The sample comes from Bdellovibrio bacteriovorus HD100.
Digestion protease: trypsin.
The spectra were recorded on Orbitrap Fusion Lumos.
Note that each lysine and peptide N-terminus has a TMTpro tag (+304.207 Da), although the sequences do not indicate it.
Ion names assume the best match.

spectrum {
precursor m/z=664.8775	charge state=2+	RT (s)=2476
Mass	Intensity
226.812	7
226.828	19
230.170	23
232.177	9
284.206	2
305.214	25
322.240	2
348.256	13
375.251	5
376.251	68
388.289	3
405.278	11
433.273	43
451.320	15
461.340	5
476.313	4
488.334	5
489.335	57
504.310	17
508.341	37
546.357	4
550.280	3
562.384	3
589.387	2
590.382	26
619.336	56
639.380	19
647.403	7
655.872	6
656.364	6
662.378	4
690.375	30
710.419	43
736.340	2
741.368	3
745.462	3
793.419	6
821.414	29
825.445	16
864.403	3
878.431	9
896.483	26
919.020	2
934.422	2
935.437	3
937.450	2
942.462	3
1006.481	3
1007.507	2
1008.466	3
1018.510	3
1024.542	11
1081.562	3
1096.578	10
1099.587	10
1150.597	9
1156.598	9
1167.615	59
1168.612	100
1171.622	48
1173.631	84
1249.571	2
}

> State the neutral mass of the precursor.
1327.740 Da, found by subtracting 1.00728 from the m/z and multiplying the difference by 2.

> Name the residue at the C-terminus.
The residue is lysine (K).

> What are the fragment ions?
451.320 [y1], 508.341 [y2], 639.380 [y3], 710.419 [y4], 825.445 [y5], 896.483 [y6], 433.273 [b1], 504.310 [b2], 619.336 [b3], 690.375 [b4], 821.414 [b5], 878.431 [b6], 405.278 [a1], 476.313 [a2], 662.378 [a4], 793.419 [a5], 655.872 [precursor-H2O²⁺], 656.364 [precursor-NH3²⁺], 305.214 [tag ion]

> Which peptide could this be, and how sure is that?
#1 QADAMGK	almost certain, 99%

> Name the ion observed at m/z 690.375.
Ion: b4. m/z: 690.375. Corresponds to the first 4 residues (QADA), charge 1+.

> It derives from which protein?
Pilus assembly protein (B9G79_14540, A0A1Z3NB73), residues 195 to 201.

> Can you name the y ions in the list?
y1, y2, y3, y4, y5 and y6.